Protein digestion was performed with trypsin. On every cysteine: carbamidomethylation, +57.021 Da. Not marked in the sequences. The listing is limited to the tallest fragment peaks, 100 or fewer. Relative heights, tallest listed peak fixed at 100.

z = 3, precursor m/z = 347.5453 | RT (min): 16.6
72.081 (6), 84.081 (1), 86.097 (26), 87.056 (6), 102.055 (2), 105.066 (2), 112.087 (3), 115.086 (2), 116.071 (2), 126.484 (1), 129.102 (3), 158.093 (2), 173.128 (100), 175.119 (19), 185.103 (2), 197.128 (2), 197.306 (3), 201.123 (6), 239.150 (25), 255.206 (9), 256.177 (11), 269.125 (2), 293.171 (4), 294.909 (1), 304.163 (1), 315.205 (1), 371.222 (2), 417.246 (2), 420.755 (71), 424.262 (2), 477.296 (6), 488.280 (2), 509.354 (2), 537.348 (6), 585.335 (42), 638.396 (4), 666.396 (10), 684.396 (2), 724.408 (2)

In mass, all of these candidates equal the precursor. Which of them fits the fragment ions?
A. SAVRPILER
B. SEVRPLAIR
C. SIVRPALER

Answer: C
The matched b and y ions number 4 for A, 2 for B and 10 for C.

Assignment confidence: high, 99%
Labelled peaks:
ion	m/z
Imm-V	72.081
Imm-L/I	86.097
Imm-E	102.055
Imm-R-NH3	112.087
y1-NH3	158.093
a2	173.128
y1	175.119
b2	201.123
internal VR	256.177
y5²⁺	293.171
y2	304.163
y6²⁺	371.222
y3	417.246
y7²⁺	420.755
y8²⁺	477.296
y4	488.280
y5	585.335
y6-NH3	724.408